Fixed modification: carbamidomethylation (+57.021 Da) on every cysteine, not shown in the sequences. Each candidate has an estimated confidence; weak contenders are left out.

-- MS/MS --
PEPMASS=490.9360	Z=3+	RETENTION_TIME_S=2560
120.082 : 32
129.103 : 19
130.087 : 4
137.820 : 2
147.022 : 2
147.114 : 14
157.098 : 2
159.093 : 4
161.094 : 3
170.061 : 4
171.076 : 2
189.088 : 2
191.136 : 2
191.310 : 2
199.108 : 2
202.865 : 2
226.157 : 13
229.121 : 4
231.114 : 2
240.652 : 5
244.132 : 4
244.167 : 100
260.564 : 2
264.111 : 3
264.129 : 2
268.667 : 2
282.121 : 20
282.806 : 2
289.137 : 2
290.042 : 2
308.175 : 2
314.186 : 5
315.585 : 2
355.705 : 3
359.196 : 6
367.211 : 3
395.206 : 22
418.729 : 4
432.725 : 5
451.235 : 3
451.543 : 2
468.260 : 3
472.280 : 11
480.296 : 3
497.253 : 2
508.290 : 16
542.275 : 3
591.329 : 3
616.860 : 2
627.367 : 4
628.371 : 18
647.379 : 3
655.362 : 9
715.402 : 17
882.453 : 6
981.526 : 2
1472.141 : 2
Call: SGHILFTSGVIDPK 99%
Calculated mass: 1469.7878 Da
Matched intensity: 81%
From protein: Protein 4.1 homolog isoform X1 (LOC113494423, A0A7E5VJS5)
Organism: Trichoplusia ni
Interpreted peaks: 120.082 = imm. F, 129.103 = y1-H2O, 130.087 = y1-NH3, 147.114 = y1, 157.098 = internal GV, 161.094 = internal TS-CO, 171.076 = internal TS-H2O, 189.088 = internal TS, 226.157 = y2-H2O, 229.121 = internal ID, 244.132 = internal SGV, 244.167 = y2, 264.111 = b3-H2O, 282.121 = b3, 308.175 = internal GHI, 359.196 = y3, 367.211 = a4, 395.206 = b4, 472.280 = y4, 480.296 = a5, 508.290 = b5, 627.367 = a6, 628.371 = y6, 655.362 = b6, 715.402 = y7, 882.453 = b9-H2O, 981.526 = b10-H2O

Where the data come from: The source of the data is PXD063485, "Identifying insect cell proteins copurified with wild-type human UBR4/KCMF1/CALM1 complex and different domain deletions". Sample organism: Trichoplusia ni. Peptides were produced with trypsin as the protease. Recorded with HCD fragmentation (instrument: Orbitrap Exploris 480).